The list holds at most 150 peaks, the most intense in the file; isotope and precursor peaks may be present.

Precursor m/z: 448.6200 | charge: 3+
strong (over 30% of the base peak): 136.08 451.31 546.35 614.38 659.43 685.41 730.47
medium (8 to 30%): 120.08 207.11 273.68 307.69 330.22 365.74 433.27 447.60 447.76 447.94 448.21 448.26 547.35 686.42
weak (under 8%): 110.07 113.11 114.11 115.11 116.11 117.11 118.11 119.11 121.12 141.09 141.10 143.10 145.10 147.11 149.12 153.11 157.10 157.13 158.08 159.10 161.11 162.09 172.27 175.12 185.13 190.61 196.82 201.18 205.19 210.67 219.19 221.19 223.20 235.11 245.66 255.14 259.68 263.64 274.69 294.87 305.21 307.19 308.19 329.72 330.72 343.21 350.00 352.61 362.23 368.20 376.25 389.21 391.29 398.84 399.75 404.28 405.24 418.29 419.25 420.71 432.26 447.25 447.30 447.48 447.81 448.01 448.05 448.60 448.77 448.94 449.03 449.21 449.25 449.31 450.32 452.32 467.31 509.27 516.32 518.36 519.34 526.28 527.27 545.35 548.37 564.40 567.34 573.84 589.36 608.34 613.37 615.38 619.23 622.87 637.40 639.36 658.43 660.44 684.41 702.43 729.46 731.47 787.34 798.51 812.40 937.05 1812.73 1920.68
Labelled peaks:
ion	m/z
y1 +K[iTRAQ8plex]	451.31
y2 +Y	614.38
y2(2+)	307.69
y3 +A	685.41
y3(2+)	343.21
y4(2+) +I	399.75
b1 +[iTRAQ8plex]-A	376.25
b2 +G	433.27
b3 +I	546.35
b4 +I	659.43
b5 +A	730.47
a3	518.36
IA-28 internal	157.13
IA internal	185.13
AY-28 internal	207.11
AY internal	235.11
Imm-Y	136.08
intact tag	305.21
tag reporter	113.11
tag reporter	114.11
tag reporter	115.11
tag reporter	116.11
tag reporter	117.11
tag reporter	118.11
tag reporter	119.11
tag reporter	121.12
y2(2+)+i	308.19
y1+i	452.32
b3+i	547.35
y2+i	615.38
b4+i	660.44
y3+i	686.42
b5+i	731.47
Ranking: {"[iTRAQ8plex]-AGIIAYK[iTRAQ8plex]": "99%"}
Calculated mass: 1342.8434 Da | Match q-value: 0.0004 | Precursor neutral mass: 1342.838 Da

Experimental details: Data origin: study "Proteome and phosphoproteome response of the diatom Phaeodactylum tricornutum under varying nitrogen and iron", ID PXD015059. Species of origin: Phaeodactylum tricornutum. The diatom Phaeodactylum tricornutum was grown under varying iron levels over a diel cycle, or under short-term nitrogen changes with different nitrogen sources. The proteome and phosphoproteome were profiled with iTRAQ labelling to find phosphorylation changes tied to nutrient status. Conditions of this sample: material: cells. Cleaved with trypsin. Instrument: LTQ Orbitrap Velos.